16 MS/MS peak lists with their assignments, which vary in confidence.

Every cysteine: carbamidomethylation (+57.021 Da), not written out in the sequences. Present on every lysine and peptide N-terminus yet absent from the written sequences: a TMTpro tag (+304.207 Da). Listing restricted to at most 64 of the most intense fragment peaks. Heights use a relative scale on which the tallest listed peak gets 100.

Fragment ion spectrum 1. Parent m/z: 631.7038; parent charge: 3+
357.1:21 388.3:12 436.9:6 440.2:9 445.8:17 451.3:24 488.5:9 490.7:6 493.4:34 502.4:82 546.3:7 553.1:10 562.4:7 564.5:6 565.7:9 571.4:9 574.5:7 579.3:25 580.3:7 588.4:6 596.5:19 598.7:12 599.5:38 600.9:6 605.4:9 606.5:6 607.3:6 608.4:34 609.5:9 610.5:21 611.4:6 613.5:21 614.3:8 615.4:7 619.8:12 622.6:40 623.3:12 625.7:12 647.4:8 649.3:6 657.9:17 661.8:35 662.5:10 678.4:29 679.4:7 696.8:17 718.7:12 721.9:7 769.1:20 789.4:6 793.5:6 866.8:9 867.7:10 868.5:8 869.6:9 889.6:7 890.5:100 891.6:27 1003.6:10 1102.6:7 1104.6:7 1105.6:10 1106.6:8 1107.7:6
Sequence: no reliable match

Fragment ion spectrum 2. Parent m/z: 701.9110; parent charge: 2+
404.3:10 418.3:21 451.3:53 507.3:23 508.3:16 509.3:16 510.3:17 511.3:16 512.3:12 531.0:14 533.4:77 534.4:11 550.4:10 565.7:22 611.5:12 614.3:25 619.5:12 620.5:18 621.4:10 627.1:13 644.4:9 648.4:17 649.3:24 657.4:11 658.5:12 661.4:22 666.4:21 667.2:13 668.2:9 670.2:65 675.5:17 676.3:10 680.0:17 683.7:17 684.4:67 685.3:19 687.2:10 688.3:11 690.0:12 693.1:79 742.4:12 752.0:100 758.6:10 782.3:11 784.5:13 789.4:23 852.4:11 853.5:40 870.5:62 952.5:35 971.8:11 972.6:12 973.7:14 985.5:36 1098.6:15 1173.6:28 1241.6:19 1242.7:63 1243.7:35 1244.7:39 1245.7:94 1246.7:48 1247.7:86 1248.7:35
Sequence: unidentified

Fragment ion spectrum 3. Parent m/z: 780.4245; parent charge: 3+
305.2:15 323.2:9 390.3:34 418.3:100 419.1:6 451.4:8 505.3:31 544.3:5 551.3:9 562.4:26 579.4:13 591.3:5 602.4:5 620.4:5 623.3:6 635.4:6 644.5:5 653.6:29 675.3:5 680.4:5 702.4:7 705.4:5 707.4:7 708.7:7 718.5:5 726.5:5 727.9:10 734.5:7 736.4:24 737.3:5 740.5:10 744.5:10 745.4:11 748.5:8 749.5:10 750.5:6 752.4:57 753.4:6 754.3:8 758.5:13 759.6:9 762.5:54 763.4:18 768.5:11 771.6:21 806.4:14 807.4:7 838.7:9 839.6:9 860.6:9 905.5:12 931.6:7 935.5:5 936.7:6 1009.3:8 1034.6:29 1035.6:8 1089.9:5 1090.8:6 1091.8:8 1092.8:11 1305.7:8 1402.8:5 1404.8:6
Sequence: unassigned

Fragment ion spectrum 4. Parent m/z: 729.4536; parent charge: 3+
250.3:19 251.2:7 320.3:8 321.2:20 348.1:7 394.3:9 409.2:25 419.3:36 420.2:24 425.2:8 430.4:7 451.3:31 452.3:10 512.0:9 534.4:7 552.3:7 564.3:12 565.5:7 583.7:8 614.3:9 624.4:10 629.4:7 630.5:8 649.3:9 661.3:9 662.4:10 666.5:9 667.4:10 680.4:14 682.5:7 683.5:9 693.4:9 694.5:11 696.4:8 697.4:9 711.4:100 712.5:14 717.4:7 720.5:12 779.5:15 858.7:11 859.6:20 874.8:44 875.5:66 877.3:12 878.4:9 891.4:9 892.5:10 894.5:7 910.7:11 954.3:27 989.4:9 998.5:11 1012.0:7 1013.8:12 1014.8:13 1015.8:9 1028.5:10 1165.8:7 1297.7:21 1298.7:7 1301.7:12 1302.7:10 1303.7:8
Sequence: no reliable match

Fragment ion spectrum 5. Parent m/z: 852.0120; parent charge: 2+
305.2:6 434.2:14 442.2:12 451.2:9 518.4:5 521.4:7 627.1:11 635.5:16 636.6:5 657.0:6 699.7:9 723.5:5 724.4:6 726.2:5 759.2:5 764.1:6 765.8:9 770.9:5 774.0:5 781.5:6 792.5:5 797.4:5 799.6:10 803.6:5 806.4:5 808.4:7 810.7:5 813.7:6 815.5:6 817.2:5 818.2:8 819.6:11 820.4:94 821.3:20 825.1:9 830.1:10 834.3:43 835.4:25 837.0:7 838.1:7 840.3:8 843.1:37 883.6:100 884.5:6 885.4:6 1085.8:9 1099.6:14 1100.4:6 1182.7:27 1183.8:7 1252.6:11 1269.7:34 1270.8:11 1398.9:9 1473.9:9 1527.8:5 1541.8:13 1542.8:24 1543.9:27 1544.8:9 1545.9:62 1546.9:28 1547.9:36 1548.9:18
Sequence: ESPSDKK 65%
Interpreted peaks: b1 434.2, y1 451.2, b2 521.4, y6^2 635.5, a5 792.5, b5 820.4, b5+i 821.3, prec-18^2 843.1, y2 883.6, y2+i 884.5, y4 1085.8, y5 1182.7, y5+i 1183.8, b6 1252.6, y6 1269.7, y6+i 1270.8

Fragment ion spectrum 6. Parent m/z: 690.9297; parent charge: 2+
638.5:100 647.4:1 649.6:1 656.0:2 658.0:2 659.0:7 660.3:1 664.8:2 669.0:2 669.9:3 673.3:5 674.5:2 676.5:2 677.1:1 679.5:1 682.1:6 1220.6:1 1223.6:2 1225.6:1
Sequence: none found

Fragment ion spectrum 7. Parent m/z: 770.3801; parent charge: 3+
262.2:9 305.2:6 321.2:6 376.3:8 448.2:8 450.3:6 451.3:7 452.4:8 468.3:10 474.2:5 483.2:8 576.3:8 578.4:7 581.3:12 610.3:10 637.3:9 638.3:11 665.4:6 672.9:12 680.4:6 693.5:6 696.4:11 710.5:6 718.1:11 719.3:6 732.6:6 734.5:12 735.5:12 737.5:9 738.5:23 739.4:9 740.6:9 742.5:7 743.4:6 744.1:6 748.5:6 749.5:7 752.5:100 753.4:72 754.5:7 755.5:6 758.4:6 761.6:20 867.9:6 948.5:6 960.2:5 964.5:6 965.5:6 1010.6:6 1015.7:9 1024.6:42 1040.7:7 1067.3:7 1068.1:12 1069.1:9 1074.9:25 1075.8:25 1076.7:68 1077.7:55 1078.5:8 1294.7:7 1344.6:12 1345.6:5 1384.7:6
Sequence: unassigned

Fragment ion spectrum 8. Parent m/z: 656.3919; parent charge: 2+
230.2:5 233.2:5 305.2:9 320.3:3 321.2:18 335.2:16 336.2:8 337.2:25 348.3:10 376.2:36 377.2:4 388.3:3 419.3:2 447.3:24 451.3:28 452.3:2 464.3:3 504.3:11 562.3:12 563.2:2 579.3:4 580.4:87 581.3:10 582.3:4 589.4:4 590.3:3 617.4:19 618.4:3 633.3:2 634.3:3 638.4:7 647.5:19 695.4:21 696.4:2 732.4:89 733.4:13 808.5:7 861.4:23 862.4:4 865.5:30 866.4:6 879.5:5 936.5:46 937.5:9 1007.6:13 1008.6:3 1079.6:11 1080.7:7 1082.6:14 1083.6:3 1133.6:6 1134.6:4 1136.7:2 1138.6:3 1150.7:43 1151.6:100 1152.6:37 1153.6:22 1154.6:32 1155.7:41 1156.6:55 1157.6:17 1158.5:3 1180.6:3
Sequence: AAGLDEK 45% / AAVGEEK 5%
Interpreted peaks (first sequence): a1 348.3, b1 376.2, b1+i 377.2, a2 419.3, b2 447.3, y1 451.3, y1+i 452.3, b3 504.3, y2-18 562.3, y2-18+i 563.2, y2 580.4, y2+i 581.3, a4 589.4, b4 617.4, b4+i 618.4, prec-18^2 647.5, y3 695.4, y3+i 696.4, b5 732.4, b5+i 733.4, y4 808.5, b6 861.4, b6+i 862.4, y5 865.5, y5+i 866.4, y6 936.5, y6+i 937.5

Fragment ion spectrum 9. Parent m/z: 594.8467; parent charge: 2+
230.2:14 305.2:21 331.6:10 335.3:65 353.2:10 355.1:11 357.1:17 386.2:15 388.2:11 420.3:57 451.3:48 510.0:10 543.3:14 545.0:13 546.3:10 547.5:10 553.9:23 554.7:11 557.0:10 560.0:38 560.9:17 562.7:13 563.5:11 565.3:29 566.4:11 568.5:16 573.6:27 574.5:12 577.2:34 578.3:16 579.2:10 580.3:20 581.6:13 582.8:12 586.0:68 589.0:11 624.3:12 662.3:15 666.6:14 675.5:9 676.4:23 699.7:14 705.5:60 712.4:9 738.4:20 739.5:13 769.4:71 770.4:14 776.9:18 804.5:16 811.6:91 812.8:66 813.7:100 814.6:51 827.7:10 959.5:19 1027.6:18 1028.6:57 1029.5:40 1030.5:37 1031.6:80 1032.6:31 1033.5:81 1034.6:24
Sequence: unassigned

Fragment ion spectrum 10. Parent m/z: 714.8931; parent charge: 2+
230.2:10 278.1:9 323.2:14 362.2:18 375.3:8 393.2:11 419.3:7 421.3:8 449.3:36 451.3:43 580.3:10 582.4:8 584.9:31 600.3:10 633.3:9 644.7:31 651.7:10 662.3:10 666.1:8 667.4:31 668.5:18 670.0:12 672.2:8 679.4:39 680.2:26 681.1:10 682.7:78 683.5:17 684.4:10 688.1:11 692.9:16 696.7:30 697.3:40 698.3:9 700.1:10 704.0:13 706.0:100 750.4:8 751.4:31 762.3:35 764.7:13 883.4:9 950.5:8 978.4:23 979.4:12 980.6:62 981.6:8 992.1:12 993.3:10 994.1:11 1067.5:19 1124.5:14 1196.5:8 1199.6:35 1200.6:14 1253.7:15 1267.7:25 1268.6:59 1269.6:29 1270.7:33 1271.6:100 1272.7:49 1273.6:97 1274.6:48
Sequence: GSPSESEK 90%
Organism: Homo sapiens
Interpreted peaks: b1 362.2, a2 421.3, b2 449.3, y1 451.3, y2 580.3, b4 633.3, y3 667.4, prec-18^2 706.0, b5 762.3, y5 883.4, a7 950.5, b7 978.4, b7+i 979.4, y6 980.6, y6+i 981.6, y7 1067.5

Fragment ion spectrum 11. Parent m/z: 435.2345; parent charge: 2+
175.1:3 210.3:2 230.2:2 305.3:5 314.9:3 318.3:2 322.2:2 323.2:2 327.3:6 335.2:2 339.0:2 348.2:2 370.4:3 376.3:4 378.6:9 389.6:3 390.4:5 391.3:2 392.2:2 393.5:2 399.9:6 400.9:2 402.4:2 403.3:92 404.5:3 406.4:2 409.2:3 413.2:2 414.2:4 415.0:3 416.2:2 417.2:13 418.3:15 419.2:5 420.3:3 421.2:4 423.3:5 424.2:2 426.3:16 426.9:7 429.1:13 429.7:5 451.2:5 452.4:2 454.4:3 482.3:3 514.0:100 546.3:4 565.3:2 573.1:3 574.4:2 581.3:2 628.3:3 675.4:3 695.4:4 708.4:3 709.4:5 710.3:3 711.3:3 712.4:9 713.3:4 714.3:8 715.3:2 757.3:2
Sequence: not identified

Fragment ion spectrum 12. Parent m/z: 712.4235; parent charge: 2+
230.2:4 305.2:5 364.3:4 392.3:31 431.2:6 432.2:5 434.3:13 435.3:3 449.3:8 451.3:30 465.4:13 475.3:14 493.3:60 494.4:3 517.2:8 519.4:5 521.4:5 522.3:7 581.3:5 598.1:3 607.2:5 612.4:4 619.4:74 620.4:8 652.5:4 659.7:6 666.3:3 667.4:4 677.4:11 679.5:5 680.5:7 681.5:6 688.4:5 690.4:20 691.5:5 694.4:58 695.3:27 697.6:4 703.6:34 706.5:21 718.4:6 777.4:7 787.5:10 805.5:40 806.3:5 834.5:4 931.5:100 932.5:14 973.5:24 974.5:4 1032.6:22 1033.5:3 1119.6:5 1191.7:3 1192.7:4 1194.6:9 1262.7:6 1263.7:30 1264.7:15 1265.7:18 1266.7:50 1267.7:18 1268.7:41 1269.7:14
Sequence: EQSGVAPK 30% / EQSGVPAK 15%
The peaks leave doubt about the order of one residue pair.
Interpreted peaks (first sequence): b1 434.3, b1+i 435.3, y1 451.3, y3 619.4, y3+i 620.4, b4-18 688.4, prec-18^2 703.6, b4 706.5, y4 718.4, a5 777.4, b5-18 787.5, b5 805.5, b5+i 806.3, b7 973.5, b7+i 974.5

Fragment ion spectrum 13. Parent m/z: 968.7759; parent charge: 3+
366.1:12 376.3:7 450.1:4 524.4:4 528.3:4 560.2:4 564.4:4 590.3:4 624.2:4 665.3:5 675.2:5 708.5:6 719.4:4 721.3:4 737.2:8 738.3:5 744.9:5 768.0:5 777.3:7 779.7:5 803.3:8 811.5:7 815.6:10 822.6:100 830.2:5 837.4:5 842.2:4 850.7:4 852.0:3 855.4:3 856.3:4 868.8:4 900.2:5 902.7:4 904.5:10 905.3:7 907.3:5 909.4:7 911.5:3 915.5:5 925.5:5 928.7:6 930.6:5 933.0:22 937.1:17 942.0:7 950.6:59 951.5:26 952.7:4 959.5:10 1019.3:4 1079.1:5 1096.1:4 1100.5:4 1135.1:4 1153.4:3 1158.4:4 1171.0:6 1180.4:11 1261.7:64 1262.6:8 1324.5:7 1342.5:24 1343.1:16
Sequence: unknown

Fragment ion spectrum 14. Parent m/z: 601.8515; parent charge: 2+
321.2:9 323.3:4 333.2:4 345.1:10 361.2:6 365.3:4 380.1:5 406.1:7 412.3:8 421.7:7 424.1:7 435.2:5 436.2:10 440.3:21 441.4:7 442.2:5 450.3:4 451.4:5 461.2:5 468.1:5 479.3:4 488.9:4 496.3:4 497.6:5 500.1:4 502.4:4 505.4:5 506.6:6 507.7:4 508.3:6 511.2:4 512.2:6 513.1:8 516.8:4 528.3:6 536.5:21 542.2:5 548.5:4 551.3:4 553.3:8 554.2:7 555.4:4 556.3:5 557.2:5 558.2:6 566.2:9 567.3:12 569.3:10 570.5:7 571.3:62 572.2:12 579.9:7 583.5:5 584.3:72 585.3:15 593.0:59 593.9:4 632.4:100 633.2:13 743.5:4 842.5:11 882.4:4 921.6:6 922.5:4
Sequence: no peptide assigned

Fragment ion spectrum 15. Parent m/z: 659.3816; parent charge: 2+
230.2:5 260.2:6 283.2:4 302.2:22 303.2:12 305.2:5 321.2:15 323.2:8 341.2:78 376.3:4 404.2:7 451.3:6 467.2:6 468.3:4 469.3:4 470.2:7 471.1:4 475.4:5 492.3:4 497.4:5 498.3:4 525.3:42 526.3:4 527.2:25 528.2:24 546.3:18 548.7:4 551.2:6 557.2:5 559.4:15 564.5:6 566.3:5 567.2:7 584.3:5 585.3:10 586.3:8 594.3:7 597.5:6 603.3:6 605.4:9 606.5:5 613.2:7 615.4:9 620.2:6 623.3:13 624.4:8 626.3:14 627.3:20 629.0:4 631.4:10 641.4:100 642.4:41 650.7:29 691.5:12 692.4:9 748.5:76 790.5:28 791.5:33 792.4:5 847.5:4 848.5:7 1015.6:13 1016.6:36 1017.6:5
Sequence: no peptide assigned

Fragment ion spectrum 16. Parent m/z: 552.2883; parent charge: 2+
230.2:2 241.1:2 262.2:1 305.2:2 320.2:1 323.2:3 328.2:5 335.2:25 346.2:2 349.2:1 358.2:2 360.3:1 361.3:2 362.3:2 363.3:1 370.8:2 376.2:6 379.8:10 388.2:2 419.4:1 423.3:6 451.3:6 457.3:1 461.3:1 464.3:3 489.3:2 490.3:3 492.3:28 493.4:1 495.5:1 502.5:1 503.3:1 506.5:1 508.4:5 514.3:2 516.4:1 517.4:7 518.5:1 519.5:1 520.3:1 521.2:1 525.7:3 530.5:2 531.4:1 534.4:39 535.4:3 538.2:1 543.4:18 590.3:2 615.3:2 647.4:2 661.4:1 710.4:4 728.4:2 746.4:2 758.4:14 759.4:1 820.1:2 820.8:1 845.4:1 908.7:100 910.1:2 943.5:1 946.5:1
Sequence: none found

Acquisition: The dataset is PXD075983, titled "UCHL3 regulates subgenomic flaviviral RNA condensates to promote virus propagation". The specimen is from Homo sapiens. Recorded for this sample: strain: HEK293; material: streptavidin pulldown of cell lysate; extract: biotinylated proteins (BASU proximity labelling, streptavidin enrichment); mixed conditions: ZIKV sfRNA-BoxB or control RNA motif, Zika virus or mock infection. Protease used: trypsin. Instrument = Q Exactive HF; fragmentation = CID. Fragment m/z values are accurate only to about 0.5.